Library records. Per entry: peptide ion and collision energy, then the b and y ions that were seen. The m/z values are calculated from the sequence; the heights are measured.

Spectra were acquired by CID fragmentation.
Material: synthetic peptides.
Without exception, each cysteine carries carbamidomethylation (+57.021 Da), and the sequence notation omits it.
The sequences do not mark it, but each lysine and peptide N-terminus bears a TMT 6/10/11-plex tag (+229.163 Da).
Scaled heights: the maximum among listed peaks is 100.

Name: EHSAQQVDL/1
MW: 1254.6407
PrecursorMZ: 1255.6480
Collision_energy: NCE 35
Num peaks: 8
496.272 9 b2
583.304 7 b3
654.341 13 b4
782.399 24 b5
897.442 15 y8
910.458 51 b6
1009.526 48 b7
1124.553 100 b8

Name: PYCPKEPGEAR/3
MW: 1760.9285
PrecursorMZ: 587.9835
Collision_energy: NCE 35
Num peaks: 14
175.119 1 y1
246.156 23 y2
490.286 2 b2
529.273 23 y5
552.817 14 b5++
556.817 6 y8++
617.339 55 b6++
636.832 1 y9++
650.317 3 b3
658.315 1 y6
694.376 7 b8++
718.364 2 y10++
758.897 100 b9++
794.416 13 b10++

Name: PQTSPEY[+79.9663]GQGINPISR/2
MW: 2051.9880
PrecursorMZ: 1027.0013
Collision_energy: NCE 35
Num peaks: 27
455.282 47 b2
472.288 50 y4
556.329 43 b3
586.331 37 y5
643.361 75 b4
699.415 6 y6
705.824 2 y12++
740.414 4 b5
756.436 30 y7
799.864 2 y14++
869.457 43 b6
884.495 10 y8
941.516 25 y9
1112.486 13 b7
1169.508 10 b8
1184.546 33 y10
1297.566 23 b9
1313.589 13 y11
1354.588 8 b10
1410.641 100 y12
1467.672 37 b11
1497.673 40 y13
1581.715 52 b12
1598.721 19 y14
1726.780 3 y15
1791.852 9 b14
1878.884 7 b15

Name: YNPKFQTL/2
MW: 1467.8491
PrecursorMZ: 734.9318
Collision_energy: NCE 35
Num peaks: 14
393.234 22 b1
481.797 19 y6++
507.276 36 b2
508.277 13 y4
554.831 22 b5++
604.329 24 b3
618.861 93 b6++
669.385 100 b7++
865.534 4 y5
961.587 4 b4
962.587 42 y6
1076.630 31 y7
1108.656 3 b5
1236.714 1 b6

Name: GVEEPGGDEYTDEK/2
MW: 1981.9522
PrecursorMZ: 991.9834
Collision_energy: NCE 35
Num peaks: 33
287.192 4 b1
376.276 22 y1
386.260 11 b2
505.318 54 y2
515.303 37 b3
564.767 2 y7++
593.277 1 y8++
620.345 8 y3
621.788 2 y9++
644.345 68 b4
670.314 3 y10++
721.393 10 y4
734.836 8 y11++
741.398 5 b5
798.419 5 b6
799.357 3 y12++
848.891 5 y13++
855.441 7 b7
884.456 21 y5
970.468 80 b8
1013.499 40 y6
1099.510 12 b9
1128.526 7 y7
1185.547 11 y8
1242.569 9 y9
1262.574 8 b10
1339.621 100 y10
1363.621 5 b11
1468.664 13 y11
1478.648 55 b12
1597.707 7 y12
1607.691 13 b13
1696.775 3 y13

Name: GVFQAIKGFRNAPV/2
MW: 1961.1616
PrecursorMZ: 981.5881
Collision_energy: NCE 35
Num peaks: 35
287.192 7 b1
380.709 1 y7++
386.260 18 b2
400.219 2 y4
533.328 22 b3
556.320 13 y5
559.338 7 y8++
601.887 18 b7++
615.880 5 y9++
630.397 5 b8++
651.398 6 y10++
661.387 56 b4
703.389 21 y6
703.932 15 b9++
715.427 10 y11++
732.424 48 b5
760.410 100 y7
781.982 52 b10++
788.962 30 y12++
839.004 85 b11++
845.508 39 b6
874.522 93 b12++
923.049 60 b13++
1117.668 54 y8
1202.766 43 b7
1230.752 27 y9
1259.788 6 b8
1301.789 38 y10
1406.856 16 b9
1429.848 20 y11
1562.957 4 b10
1576.916 32 y12
1675.984 4 y13
1677.000 5 b11
1748.037 4 b12

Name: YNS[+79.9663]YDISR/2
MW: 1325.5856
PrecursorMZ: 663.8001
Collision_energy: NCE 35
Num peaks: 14
245.635 4 y4++
262.151 14 y2
375.235 100 y3
393.234 10 b1
490.262 15 y4
507.276 8 b2
653.325 40 y5
674.275 1 b3
820.324 5 y6
837.338 6 b4
934.367 3 y7
952.365 52 b5
1065.449 14 b6
1152.481 3 b7

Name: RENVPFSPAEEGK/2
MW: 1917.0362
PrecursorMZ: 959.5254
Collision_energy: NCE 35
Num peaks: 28
376.276 18 y1
386.271 11 b1
433.297 38 y2
515.314 4 b2
562.340 24 y3
595.816 2 y9++
614.338 2 b9++
629.357 20 b3
678.859 7 b10++
691.382 9 y4
728.425 42 b4
743.380 16 b11++
762.419 4 y5
771.891 4 b12++
825.478 2 b5
859.472 53 y6
946.504 13 y7
972.546 11 b6
1059.578 20 b7
1093.573 2 y8
1190.625 100 y9
1227.668 7 b9
1289.694 9 y10
1356.711 33 b10
1403.737 16 y11
1485.754 42 b11
1532.779 16 y12
1542.775 9 b12

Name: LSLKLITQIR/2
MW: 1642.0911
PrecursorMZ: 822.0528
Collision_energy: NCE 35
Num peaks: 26
288.203 4 y2
315.700 9 y5++
343.254 31 b1
416.262 15 y3
430.286 17 b2
507.360 16 b5++
517.309 28 y4
543.370 16 b3
550.871 11 y7++
563.902 27 b6++
607.413 7 y8++
614.426 18 b7++
630.393 28 y5
650.929 50 y9++
678.455 82 b8++
734.997 63 b9++
743.477 100 y6
900.628 28 b4
1013.712 36 b5
1100.735 24 y7
1126.796 39 b6
1213.819 19 y8
1227.844 12 b7
1300.851 72 y9
1355.903 28 b8
1468.987 34 b9

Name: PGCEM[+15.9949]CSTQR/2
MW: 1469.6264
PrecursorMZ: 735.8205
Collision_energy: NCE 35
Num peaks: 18
303.178 5 y2
326.148 1 y5++
384.244 12 b2
404.225 5 y3
464.187 11 y7++
491.257 13 y4
544.275 35 b3
651.288 17 y5
673.318 100 b4
798.323 34 y6
820.353 20 b5
927.366 16 y7
980.384 20 b6
1067.416 12 b7
1087.396 5 y8
1144.418 6 y9
1168.463 22 b8
1296.522 27 b9

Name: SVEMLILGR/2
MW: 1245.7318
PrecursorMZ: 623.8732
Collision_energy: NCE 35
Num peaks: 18
175.119 1 y1
229.658 2 y4++
232.140 3 y2
317.202 21 b1
345.224 9 y3
416.271 13 b2
458.309 11 y4
465.776 2 y8++
545.313 49 b3
571.393 12 y5
676.354 52 b4
702.433 49 y6
789.438 100 b5
831.476 28 y7
902.522 72 b6
930.544 27 y8
1015.606 20 b7
1072.627 19 b8